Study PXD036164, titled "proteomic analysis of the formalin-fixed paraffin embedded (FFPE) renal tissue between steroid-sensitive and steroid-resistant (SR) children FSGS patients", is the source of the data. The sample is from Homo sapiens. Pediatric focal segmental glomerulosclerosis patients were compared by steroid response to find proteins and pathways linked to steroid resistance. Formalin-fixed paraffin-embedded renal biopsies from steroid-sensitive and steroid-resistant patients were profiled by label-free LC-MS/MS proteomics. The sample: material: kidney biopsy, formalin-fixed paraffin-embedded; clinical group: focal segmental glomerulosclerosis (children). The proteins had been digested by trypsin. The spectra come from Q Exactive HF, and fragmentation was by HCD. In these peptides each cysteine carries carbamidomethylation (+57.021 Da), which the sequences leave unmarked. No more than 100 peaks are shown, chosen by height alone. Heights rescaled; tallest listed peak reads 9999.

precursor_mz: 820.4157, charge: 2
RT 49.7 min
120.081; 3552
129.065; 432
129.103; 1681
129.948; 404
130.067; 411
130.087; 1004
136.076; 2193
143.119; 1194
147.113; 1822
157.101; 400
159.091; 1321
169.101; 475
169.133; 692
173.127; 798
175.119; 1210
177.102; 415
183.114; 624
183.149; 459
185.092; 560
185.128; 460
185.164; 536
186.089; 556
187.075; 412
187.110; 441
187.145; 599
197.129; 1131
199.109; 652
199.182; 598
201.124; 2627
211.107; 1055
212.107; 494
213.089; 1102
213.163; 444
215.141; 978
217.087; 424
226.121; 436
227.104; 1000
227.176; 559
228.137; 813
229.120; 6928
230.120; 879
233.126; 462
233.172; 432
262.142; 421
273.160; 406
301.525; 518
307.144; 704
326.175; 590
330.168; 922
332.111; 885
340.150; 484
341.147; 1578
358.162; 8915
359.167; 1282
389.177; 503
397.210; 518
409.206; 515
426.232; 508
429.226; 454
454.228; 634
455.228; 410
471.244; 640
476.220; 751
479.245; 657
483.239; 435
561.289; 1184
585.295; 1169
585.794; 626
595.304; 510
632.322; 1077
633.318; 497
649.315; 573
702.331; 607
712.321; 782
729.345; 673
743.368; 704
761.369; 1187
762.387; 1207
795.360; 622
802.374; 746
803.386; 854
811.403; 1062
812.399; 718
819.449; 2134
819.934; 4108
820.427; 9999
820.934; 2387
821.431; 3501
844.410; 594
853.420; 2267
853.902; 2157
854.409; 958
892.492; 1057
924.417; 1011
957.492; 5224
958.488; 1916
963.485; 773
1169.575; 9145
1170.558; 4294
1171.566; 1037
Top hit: [Formyl]-TVEIPDPVEAGEEVK, fair, 75%; else T[Formyl]VEIPDPVEAGEEVK, speculative, 5%
Labelled peaks (best match):
| m/z | ion |
|---|---|
| 147.113 | y1 |
| 561.289 | y5 |
| 632.322 | y6 |
| 761.369 | y7 |
| 957.492 | y9 |
| 479.245 | y9++ |
| 1169.575 | y11 |
| 585.295 | y11++ |
| 229.120 | b2 |
| 358.162 | b3 |
| 471.244 | b4 |
| 129.103 | y1-H2O |
| 130.087 | y1-NH3 |
| 743.368 | y7-H2O |
| 211.107 | b2-H2O |
| 340.150 | b3-H2O |
| 201.124 | a2 |
| 330.168 | a3 |
| 811.403 | parent-H2O++ |
| 129.065 | int AG |
| 169.133 | int PV-CO |
| 185.092 | int PD-CO |
| 197.129 | int PV |
| 213.089 | int PD |
| 397.210 | int PVEA |
| 454.228 | int PVEAG |
| 230.120 | b2 isotope |
| 359.167 | b3 isotope |
| 455.228 | int PVEAG isotope |
| 585.794 | y11++ isotope |
| 958.488 | y9 isotope |